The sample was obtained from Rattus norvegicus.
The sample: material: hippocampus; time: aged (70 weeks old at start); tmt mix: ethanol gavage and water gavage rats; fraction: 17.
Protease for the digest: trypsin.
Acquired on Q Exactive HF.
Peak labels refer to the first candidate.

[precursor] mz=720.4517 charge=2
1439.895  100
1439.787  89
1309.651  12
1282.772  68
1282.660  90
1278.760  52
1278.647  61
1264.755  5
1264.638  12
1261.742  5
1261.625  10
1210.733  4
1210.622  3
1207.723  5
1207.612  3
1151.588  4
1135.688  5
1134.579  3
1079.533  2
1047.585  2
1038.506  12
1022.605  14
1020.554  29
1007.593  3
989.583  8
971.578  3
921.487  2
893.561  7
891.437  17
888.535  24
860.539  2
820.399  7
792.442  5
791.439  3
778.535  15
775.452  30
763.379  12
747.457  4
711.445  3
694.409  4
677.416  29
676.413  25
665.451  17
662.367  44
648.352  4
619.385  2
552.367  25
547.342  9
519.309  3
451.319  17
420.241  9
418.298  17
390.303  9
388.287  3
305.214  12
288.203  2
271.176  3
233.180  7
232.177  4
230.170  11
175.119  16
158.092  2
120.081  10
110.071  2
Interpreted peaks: y1 +K[+304.2071] (451.319), y2 +T (552.367), y3 +I (665.451), y4 +L (778.535), y5 +D (893.561), y6 +E (1022.605), b1 +[+304.2071]-I (418.298), b2 +E (547.342), b3 +D (662.367), b4 +L (775.452), b5 +I (888.535), b6 +T (989.583), b6-18 (971.578), a1 (390.303), a4 (747.457), a5 (860.539), precursor-18^2+ (711.445), precursor (1439.895), tag ion (305.214)
ID: [+304.2071]-IEDLITK[+304.2071]
Posterior probability: 60%
Also possible: [+304.2071]-IEDIITK[+304.2071] [30%]; [+304.2071]-LEDLLTK[+304.2071] [5%]
Leucine and isoleucine cannot be told apart here.
Apparently also in the isolation window: [+304.2071]-DVEDGAFLLR, charge 2, m/z 719.90; its peaks: y1 (175.119), y2 (288.203), b2 (519.309), b3 (648.352), y6 (676.413), b4 (763.379), y7 (791.439), b5 (820.399), b6 (891.437), b7 (1038.506), b8 (1151.588)